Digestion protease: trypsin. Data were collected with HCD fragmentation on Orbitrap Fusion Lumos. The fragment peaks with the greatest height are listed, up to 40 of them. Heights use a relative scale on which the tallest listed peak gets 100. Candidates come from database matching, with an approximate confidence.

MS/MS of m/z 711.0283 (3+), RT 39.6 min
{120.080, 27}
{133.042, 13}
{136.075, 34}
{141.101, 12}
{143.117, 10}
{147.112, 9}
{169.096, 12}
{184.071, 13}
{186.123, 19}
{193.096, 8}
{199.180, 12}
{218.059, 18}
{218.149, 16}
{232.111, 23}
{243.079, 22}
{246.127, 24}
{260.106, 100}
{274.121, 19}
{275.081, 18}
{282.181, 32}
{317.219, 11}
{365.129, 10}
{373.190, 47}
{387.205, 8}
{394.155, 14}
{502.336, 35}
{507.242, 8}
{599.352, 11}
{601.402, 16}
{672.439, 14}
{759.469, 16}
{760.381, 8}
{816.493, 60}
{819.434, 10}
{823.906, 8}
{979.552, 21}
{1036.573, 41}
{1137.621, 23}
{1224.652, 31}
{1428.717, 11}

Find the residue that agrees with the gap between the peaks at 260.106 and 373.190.
The observed gap, 113.084, agrees with the residue mass of leucine or isoleucine (L/I), 113.084.

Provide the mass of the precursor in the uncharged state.
The expression (m/z − 1.00728) × 3 evaluates to 2130.063 Da.

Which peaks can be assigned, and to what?
y1 +K = 147.11; y2 +A = 218.15; y3 +V = 317.22; y4 +K(+57.02) = 502.34; y5 +V = 601.40; y6 +A = 672.44; y7 +S = 759.47; y8 +G = 816.49; y9 +Y = 979.55; y10 +G = 1036.57; y11 +T = 1137.62; y12 +S = 1224.65; b2 +VC(+57.02) = 260.11; b3 +L = 373.19; a2 = 232.11; int. GC(+57.02) = 218.06; int. C(+57.02)L-CO = 246.13; int. C(+57.02)L = 274.12; int. GC(+57.02)G = 275.08; int. C(+57.02)GF = 365.13; int. C(+57.02)LI = 387.21; imm. F = 120.08; imm. C(cam) = 133.04; imm. Y = 136.08

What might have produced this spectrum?
1. VC(+57.02)LIGC(+57.02)GFSTGYGSAVK(+57.02)VAK - highly likely